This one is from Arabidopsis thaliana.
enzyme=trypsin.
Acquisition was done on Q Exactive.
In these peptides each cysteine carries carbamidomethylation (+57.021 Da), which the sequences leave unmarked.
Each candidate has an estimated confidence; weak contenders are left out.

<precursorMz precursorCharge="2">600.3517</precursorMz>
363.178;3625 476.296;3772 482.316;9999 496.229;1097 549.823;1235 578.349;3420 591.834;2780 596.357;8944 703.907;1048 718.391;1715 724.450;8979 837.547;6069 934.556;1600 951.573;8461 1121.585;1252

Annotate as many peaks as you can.
482.316: y4; 596.357: y5 +N; 724.450: y6 +K; 837.547: y7 +L; 951.573: y8 +N; 476.296: y8²⁺; 549.823: y9²⁺ +F; 718.391: b6; 934.556: y8-NH3; 591.834: precursor-NH3²⁺

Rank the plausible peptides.
TFNLKNPPLR 99%

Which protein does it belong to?
L-ascorbate oxidase (AAO, Q8LPL3), residues 491 to 500; it is shared, with other genes numbering 2.

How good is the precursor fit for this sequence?
By calculation the m/z is 600.3484, which means an error of +5.5 ppm.